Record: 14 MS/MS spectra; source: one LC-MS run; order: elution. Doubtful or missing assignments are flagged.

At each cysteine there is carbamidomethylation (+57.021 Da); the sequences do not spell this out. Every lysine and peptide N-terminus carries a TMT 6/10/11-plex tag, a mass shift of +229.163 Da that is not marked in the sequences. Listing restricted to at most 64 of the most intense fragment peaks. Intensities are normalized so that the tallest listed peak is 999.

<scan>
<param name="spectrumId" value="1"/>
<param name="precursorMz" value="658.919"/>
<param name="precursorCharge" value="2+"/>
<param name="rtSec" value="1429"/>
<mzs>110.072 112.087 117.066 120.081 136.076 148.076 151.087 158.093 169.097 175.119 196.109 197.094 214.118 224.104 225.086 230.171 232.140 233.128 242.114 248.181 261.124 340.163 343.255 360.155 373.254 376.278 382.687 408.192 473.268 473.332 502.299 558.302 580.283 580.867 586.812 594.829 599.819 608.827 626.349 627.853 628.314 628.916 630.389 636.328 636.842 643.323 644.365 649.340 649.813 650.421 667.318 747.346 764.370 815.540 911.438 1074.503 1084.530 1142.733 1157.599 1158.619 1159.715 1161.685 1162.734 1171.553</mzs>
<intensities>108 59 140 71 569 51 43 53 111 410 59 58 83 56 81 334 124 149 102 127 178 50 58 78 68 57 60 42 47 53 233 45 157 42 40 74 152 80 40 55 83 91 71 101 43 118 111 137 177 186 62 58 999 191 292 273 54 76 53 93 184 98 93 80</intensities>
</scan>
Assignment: LKDEVVR
Confidence: 90%
Fragment ions:
y1 +R 175.119
y3 +VV 373.254
y4 +E 502.299
b1 +L 343.255
b3 +KD 815.540
y1-NH3 158.093
Imm-R-NH3 112.087
tag ion 230.171

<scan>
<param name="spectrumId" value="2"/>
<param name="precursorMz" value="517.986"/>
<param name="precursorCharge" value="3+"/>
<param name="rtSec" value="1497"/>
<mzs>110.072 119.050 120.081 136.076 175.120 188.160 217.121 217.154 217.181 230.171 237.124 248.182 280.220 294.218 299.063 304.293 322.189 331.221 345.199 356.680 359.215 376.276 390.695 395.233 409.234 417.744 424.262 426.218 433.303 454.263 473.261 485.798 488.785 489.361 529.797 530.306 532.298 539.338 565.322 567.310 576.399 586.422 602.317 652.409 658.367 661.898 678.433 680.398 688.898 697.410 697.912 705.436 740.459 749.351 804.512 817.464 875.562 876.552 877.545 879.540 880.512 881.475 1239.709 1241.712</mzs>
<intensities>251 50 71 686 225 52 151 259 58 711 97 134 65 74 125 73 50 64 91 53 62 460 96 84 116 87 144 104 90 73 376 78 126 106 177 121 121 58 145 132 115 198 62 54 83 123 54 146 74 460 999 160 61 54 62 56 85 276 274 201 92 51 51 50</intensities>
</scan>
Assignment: EMKESIK
Confidence: 45%
Competing matches: KMEESLK, probability 25%
Another sequence also explains some of the peaks.
Fragment ions (best match):
y1 +K 376.276
y2 +I 489.361
y3 +S 576.399
y4 +E 705.436
b1 +E 359.215
b3 2+ +MK 424.262
b4 2+ +E 488.785
b5 2+ +S 532.298
a1 331.221
tag ion 230.171

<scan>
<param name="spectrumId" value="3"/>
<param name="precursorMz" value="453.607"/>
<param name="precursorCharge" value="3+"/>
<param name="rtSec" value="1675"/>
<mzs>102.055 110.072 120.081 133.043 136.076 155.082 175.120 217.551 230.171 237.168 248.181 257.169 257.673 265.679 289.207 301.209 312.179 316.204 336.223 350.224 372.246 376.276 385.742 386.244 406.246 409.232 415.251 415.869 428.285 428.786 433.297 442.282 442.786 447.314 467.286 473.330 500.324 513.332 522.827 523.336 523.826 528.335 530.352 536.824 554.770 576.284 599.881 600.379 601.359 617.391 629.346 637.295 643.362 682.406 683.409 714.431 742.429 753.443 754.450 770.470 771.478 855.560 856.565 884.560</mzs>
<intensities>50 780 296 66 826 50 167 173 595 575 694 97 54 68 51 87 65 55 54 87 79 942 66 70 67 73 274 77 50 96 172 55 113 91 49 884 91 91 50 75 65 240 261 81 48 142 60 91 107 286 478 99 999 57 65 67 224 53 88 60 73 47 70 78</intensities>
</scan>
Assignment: ANIDVSGPK
Confidence: 99%
Fragment ions:
y1 +K 376.276
y2 +P 473.330
y2 2+ 237.168
y3 +G 530.352
y3 2+ 265.679
b1 +A 301.209
b2 +N 415.251
b3 +I 528.335
b4 +D 643.362
b5 +V 742.429
y3-NH3 2+ 257.169
internal GP 155.082
tag ion 230.171

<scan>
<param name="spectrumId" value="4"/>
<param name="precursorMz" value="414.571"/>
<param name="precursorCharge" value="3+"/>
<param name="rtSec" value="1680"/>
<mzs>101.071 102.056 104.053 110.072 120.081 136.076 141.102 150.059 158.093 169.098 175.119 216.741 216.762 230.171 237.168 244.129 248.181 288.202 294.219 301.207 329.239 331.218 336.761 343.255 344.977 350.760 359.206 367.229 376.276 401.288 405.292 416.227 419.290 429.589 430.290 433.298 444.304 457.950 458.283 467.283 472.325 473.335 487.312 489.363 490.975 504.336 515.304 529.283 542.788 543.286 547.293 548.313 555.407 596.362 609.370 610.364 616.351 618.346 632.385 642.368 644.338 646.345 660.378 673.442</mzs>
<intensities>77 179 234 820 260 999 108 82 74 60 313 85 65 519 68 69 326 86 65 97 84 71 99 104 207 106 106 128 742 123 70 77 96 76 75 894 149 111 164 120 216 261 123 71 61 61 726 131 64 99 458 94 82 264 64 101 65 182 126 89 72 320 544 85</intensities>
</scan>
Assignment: EVGMYGK
Confidence: 99%
Fragment ions:
y1 +K 376.276
y2 +G 433.298
y3 +Y 596.362
b2 +EV 458.283
b3 +G 515.304
b4 +M 646.345
a1 331.218
a2 430.290
a3 487.312
a4 618.346
Imm-E 102.056
Imm-M 104.053
Imm-Y 136.076
tag ion 230.171

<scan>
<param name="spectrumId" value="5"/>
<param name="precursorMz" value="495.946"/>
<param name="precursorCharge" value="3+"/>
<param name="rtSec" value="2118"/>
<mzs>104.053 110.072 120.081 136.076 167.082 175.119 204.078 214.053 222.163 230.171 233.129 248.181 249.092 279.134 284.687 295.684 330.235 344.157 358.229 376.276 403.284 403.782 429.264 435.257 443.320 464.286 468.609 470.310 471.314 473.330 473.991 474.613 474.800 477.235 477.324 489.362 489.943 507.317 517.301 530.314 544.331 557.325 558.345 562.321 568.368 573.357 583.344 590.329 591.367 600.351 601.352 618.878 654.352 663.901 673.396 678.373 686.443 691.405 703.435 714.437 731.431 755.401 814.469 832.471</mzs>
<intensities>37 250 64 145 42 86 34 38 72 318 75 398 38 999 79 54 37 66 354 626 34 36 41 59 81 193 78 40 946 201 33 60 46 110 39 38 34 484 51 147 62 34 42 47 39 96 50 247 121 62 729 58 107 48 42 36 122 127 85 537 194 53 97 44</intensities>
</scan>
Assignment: QIPYTM(+15.99)MK
Confidence: 99%
Fragment ions:
y1 +K 376.276
y2 +M 507.317
y3 +M(+15.99) 654.352
y4 +T 755.401
b1 +Q 358.229
b2 +I 471.314
b3 +P 568.368
b4 +Y 731.431
b5 +T 832.471
y4-CH4SO 691.405
b5-H2O 814.469
a1 330.235
a2 443.320
a4 703.435
parent-CH4SO 3+ 474.613
parent-H2O 3+ 489.943
Imm-M 104.053
Imm-Y 136.076
tag ion 230.171

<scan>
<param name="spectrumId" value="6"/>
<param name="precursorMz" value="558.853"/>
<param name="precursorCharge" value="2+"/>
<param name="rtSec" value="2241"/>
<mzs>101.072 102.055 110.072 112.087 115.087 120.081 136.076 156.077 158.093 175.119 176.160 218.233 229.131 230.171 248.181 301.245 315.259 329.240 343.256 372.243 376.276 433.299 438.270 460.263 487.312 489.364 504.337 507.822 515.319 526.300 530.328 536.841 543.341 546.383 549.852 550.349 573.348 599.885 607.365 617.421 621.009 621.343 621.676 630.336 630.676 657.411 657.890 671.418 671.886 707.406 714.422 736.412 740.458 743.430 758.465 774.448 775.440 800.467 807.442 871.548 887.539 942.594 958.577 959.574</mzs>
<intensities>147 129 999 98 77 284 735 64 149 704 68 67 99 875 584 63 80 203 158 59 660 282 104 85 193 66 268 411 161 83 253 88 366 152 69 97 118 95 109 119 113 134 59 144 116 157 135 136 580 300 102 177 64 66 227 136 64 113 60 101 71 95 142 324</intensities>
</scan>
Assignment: LNSLTLAR
Confidence: 95%
Fragment ions:
y1 +R 175.119
y7 774.448
b1 +L 343.256
b4 +NSL 657.411
b5 +T 758.465
b6 +L 871.548
b7 +A 942.594
y1-NH3 158.093
y2-NH3 229.131
b5-H2O 740.458
a1 315.259
parent-H2O 2+ 549.852
Imm-R-NH3 112.087
tag ion 230.171

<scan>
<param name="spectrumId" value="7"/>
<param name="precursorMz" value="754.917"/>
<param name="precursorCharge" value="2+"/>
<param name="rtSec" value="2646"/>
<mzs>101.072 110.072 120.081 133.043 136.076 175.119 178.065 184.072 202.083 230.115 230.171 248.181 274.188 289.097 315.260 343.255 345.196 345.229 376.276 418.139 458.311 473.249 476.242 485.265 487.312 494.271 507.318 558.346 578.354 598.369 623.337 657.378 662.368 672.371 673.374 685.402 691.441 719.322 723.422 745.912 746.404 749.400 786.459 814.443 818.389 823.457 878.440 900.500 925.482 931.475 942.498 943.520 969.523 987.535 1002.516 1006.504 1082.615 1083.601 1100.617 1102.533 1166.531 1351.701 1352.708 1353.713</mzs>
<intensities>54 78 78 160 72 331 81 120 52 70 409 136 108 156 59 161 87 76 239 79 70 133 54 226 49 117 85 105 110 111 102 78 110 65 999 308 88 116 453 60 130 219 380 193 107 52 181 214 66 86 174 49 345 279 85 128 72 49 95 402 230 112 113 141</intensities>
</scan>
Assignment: DMNEVLAMK
Confidence: 90%
Fragment ions:
y1 +K 376.276
y2 +M 507.318
y3 +A 578.354
y4 +L 691.441
b1 +D 345.196
b2 +M 476.242
b4 +NE 719.322
b5 +V 818.389
b6 +L 931.475
b7 +A 1002.516
parent-H2O 2+ 745.912
parent-NH3 2+ 746.404
tag ion 230.171

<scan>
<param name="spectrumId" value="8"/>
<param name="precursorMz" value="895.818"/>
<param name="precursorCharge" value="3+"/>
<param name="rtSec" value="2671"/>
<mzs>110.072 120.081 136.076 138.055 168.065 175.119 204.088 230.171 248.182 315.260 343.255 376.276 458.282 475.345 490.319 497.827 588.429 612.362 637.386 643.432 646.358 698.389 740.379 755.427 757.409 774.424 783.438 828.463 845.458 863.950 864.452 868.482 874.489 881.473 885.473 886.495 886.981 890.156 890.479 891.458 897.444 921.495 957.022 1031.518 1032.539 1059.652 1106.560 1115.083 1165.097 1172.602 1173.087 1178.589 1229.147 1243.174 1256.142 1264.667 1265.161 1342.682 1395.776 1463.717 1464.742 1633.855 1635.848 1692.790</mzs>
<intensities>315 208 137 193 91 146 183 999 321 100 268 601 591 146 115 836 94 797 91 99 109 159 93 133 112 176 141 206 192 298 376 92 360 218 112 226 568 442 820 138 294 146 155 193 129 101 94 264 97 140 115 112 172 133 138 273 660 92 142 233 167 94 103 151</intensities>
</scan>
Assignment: EMPAVQLDTQHM(+15.99)GTDVVIVK
Confidence: 90%
Fragment ions:
y1 +K 376.276
y2 +V 475.345
y3 +I 588.429
y8 1059.652
b5 757.409
b6 +Q 885.473
b10 1342.682
b11 2+ +H 740.379
parent-CH4SO 3+ 874.489
Imm-H 110.072
tag ion 230.171

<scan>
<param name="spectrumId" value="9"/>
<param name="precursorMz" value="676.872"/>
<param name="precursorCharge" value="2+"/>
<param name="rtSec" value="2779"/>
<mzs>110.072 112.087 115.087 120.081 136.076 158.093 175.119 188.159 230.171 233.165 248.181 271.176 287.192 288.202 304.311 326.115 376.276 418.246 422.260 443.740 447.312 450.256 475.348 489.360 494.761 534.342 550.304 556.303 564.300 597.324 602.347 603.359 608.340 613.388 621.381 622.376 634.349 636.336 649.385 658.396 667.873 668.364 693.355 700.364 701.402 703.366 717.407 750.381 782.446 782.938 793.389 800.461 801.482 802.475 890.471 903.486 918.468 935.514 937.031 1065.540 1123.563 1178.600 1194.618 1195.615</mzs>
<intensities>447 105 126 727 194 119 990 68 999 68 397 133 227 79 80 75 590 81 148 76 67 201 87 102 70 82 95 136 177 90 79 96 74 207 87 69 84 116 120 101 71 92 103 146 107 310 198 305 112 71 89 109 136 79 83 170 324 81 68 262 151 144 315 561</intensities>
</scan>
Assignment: GYWGGPAFLR
Confidence: 99%
Fragment ions:
y1 +R 175.119
y2 +L 288.202
y5 +PAF 603.359
y7 +GG 717.407
y8 +W 903.486
b1 +G 287.192
b2 +Y 450.256
b3 +W 636.336
b4 +G 693.355
b5 +G 750.381
b7 +PA 918.468
b8 +F 1065.540
y1-NH3 158.093
y2-NH3 271.176
y3-NH3 418.246
a2 422.260
a3 608.340
a7 890.471
parent-NH3 2+ 668.364
Imm-R-NH3 112.087
Imm-F 120.081
Imm-Y 136.076
tag ion 230.171

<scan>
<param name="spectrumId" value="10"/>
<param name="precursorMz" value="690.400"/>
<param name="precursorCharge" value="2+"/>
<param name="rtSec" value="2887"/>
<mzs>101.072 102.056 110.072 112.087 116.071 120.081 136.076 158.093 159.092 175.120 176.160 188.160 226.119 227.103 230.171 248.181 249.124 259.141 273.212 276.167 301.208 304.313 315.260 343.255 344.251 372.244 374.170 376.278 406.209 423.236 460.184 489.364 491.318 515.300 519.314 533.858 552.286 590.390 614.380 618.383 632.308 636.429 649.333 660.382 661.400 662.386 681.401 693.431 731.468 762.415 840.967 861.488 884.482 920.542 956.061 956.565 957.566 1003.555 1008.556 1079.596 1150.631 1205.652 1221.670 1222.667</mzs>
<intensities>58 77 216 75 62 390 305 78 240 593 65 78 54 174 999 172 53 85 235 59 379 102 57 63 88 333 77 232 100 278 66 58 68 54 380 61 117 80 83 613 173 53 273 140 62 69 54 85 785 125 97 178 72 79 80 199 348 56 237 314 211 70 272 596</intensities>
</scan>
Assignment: AAFVLPEFTR
Confidence: 99%
Fragment ions:
y1 +R 175.120
y2 +T 276.167
y3 +F 423.236
y5 +PE 649.333
y6 +L 762.415
y7 +V 861.488
y8 +F 1008.556
y9 +A 1079.596
b1 +A 301.208
b2 +A 372.244
b3 +F 519.314
b4 +V 618.383
b5 +L 731.468
b7 +PE 957.566
y1-NH3 158.093
y2-NH3 259.141
y3-NH3 406.209
y5-NH3 632.308
a1 273.212
a2 344.251
a3 491.318
a4 590.390
parent-H2O 2+ 681.401
internal PE 227.103
internal FT 249.124
internal PEF 374.170
Imm-E 102.056
Imm-R-NH3 112.087
Imm-F 120.081
tag ion 230.171

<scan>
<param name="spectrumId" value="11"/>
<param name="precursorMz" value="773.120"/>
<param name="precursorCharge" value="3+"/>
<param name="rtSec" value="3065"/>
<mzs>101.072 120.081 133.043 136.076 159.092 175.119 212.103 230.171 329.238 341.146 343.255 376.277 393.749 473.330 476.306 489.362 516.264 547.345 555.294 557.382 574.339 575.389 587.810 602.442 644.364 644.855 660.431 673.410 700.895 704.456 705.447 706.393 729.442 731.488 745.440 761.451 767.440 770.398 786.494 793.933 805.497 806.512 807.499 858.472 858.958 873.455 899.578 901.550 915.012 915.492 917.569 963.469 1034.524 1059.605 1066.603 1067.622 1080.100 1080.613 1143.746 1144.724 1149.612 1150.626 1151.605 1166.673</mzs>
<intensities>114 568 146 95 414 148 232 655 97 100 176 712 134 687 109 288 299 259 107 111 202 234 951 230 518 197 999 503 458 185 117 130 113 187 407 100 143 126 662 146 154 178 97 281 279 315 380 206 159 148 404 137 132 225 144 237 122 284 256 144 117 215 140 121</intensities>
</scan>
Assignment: NGDGKEDLIWEILK
Confidence: 99%
Fragment ions:
y1 +K 376.277
y2 +L 489.362
y3 +I 602.442
y4 +E 731.488
y5 +W 917.569
y7 +LI 1143.746
y11 2+ 901.550
b3 +NGD 516.264
b7 2+ 587.810
b9 2+ +LI 700.895
b10 2+ +W 793.933
parent-NH3 3+ 767.440
Imm-W 159.092
tag ion 230.171

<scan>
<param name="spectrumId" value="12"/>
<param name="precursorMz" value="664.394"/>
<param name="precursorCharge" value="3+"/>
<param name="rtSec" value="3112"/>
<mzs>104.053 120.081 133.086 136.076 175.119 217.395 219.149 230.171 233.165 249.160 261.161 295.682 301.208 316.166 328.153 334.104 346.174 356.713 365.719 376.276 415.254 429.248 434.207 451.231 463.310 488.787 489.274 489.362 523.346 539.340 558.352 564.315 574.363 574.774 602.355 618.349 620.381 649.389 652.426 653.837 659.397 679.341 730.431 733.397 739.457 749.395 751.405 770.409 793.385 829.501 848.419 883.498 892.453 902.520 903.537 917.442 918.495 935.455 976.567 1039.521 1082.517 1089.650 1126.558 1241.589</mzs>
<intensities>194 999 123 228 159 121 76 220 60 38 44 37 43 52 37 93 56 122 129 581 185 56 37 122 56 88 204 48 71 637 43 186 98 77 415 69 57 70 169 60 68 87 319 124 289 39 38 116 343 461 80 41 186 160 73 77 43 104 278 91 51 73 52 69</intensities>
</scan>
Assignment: TVQTAVFLYSLYK
Confidence: 99%
Fragment ions:
y1 +K 376.276
y2 +Y 539.340
y3 +L 652.426
y4 +S 739.457
y5 +Y 902.520
b4 659.397
b5 +A 730.431
b6 +V 829.501
b7 +F 976.567
b8 +L 1089.650
internal FL-CO 233.165
internal FL 261.161
Imm-F 120.081
Imm-Y 136.076
tag ion 230.171

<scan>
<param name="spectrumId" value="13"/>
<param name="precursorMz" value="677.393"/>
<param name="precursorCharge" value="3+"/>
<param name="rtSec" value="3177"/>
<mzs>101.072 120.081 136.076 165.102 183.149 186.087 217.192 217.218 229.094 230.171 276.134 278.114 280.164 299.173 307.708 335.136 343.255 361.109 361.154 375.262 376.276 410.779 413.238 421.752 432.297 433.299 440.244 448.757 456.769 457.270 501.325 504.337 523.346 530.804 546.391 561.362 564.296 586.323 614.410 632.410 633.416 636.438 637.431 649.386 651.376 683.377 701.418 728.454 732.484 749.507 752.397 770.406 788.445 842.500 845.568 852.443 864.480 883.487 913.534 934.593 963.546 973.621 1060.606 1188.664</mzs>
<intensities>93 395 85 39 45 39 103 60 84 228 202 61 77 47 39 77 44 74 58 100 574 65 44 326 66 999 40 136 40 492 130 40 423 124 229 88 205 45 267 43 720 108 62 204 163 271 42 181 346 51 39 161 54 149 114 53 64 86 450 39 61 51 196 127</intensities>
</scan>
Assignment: LPPVLANLMGSM(+15.99)GAGK
Confidence: 95%
Competing matches: LPPVLANLM(+15.99)GSMGAGK, probability 5%
The site of the modification is ambiguous.
Fragment ions (best match):
y1 +K 376.276
y2 +G 433.299
y3 +A 504.337
y4 +G 561.362
y7 +GSM(+15.99) 852.443
b1 +L 343.255
b4 +PPV 636.438
b5 +L 749.507
b7 +AN 934.593
y7-CH4SO 788.445
tag ion 230.171

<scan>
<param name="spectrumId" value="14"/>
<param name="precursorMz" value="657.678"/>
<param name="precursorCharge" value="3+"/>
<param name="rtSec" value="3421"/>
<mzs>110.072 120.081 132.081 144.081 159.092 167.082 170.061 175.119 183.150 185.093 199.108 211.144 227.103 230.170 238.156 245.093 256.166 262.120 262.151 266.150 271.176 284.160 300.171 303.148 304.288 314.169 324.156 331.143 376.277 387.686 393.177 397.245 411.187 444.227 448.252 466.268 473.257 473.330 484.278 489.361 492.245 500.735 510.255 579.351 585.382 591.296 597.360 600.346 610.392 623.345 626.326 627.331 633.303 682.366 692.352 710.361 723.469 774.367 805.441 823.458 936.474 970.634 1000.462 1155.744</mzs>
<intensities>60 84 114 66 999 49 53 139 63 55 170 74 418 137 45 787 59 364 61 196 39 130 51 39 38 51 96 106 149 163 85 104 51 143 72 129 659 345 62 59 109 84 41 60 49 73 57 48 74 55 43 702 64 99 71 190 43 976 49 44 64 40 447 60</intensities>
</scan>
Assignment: GADPGM(+15.99)PEPSVLSLLWG
Confidence: 90%
Fragment ions:
y2 +WG 262.120
b3 +GAD 473.257
b5 +PG 627.331
b6 +M(+15.99) 774.367
b8 +PE 1000.462
internal PS-H2O 167.082
internal PS 185.093
internal PE-CO 199.108
internal PE 227.103
internal PSV-H2O 266.150
internal PSV 284.160
internal LW 300.171
internal PEP 324.156
internal PSVL 397.245
internal PEPS 411.187
internal PSVLS 484.278
internal PEPSV 510.255
internal PSVLSL 597.360
internal PEPSVL 623.345
Imm-W 159.092
tag ion 230.170

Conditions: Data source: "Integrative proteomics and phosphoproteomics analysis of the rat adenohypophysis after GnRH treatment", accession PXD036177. Species of origin: Rattus norvegicus. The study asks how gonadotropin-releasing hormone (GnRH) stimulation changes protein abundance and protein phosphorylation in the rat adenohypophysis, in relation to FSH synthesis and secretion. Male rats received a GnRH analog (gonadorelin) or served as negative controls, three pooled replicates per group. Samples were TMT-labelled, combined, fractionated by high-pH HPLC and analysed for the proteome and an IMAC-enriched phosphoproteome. The sample: material: adenohypophysis; multiplexed conditions: negative control and GnRH (gonadorelin) treated. Enzyme: trypsin. Instrument = Q Exactive HF; fragmentation = HCD.